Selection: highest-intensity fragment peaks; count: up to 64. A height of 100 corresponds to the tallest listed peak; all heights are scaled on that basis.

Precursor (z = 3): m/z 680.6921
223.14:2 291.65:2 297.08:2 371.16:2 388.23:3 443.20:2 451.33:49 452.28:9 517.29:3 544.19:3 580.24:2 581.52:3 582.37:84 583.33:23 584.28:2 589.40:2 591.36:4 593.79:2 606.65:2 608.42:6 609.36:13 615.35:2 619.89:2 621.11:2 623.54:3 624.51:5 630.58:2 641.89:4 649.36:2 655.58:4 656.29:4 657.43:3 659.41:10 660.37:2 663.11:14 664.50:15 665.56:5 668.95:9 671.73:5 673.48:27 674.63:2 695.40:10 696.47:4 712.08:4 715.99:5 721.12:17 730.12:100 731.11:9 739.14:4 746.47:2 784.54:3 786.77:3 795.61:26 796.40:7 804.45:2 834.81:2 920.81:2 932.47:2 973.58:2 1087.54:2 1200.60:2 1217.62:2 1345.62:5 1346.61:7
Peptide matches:
- VTTATEQAEREEIMK(+304.21)	near certain
Chemical formula: C79[13C]7H147N21[15N]2O31S; Calculated monoisotopic mass: 2039.0530 Da; Matched intensity: 68%; Backbone bonds with an ion: 6 of 14; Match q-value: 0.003; From protein: Protein numb homolog (NUMB, P49757); Position in protein: 197-211; Organism: Homo sapiens; Precursor neutral mass: 2039.054 Da
Explained peaks: 451.33 [y1+] | 582.37 [y2+] | 291.65 [y2++] | 695.40 [y3+] | 619.89 [y7++] | 655.58 [y8++] | 1087.54 [b10+] | 544.19 [b10++] | 1345.62 [b12+] | 673.48 [b12++] | 730.12 [b13++] | 795.61 [b14++] | 664.50 [b12-H2O++] | 721.12 [b13-H2O++] | 452.28 [y1+ isotope] | 583.33 [y2+ isotope] | 696.47 [y3+ isotope]

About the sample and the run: Material from Homo sapiens was analysed. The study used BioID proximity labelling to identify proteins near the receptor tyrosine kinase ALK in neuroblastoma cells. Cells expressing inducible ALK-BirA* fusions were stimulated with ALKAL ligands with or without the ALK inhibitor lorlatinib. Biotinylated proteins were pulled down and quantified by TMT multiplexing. The sample: strain: neuroblastoma cell line expressing inducible ALK-BirA*; material: cells; extract: streptavidin pull-down of biotinylated proteins. The protease here was trypsin. Fragment spectra were generated by CID and measured on Orbitrap Fusion Lumos. Fragment masses are of low resolution, good to about 0.5 m/z.